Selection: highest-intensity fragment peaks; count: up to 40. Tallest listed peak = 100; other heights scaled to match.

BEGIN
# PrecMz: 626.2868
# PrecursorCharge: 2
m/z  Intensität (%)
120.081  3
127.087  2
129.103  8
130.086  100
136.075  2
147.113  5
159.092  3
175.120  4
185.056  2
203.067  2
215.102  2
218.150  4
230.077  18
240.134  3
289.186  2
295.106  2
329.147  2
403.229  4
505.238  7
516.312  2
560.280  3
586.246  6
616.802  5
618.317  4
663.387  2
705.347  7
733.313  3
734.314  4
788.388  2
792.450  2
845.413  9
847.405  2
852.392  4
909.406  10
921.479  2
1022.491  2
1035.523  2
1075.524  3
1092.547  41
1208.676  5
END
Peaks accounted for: 175.120 is y1, 505.238 is y5, 618.317 is y6, 705.347 is y7, 852.392 is y8, 909.406 is y9, 1022.491 is y10, 230.077 is b2, 788.388 is y8-CH4SO, 845.413 is y9-CH4SO
Peptide candidates:
1. DNLGM[+15.9949]SLSGGER (confidence 0.99)
Modifications: oxidation on M5
Molecular formula: C48H82N16O21S
Calculated monoisotopic mass: 1250.5561 Da
Precursor mass error: +2.3 ppm
Bond coverage: 7 of 11

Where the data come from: The sample derives from Pseudomonas aeruginosa BWHPSA046. Sample details: strain: PAO1; material: total cell lysate; extract: streptavidin enrichment of desthiobiotin-clicked proteins. Digestion protease: trypsin. Measured on Q Exactive Plus. Fragment m/z values are singly charged equivalents where a charge could be assigned, and as recorded otherwise.